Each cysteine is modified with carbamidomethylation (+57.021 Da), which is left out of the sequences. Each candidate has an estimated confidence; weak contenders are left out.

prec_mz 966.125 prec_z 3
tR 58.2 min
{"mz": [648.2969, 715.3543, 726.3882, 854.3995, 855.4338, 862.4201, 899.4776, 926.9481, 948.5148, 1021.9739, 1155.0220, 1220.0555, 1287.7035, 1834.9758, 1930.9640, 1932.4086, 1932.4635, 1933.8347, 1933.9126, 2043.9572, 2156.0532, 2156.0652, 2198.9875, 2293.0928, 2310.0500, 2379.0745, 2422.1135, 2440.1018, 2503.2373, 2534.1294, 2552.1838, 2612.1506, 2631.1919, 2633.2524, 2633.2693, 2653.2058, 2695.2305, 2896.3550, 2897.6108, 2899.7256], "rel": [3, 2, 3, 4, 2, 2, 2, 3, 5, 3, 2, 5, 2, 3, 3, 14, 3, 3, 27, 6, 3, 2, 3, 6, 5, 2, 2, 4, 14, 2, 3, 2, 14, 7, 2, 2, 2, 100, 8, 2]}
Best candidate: MMMPIHIPNYTDFYSSIEHATNVGK (highly likely)
Modifications: none; Chemical formula: C129H194N32O38S3; Calculated mass: 2895.3394 Da; Bond coverage: 7 of 24; Protein: fumarylacetoacetase (fahA, A0A3M7LA29); Protein's organism: Chryseobacterium nematophagum; Neutral mass: 2895.353 Da; Order taken from the database: P4-I5, P8-I17, H19-A20, T21-K25
Annotation: 2896.3550 -> p; 2503.2373 -> y22; 2293.0928 -> y20; 854.3995 -> b7; 1021.9739 -> y18++; 2156.0532 -> y19; 726.3882 -> y7; 2379.0745 -> b20; 855.4338 -> y8

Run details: This sample is of Chryseobacterium nematophagum origin. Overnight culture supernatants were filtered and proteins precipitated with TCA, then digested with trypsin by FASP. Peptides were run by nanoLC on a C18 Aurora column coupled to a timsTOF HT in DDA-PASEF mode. Sample conditions: material: culture supernatant (secreted proteins); time: overnight culture; extract: TCA precipitation. The sample was digested using trypsin. MS/MS acquired on timsTOF HT.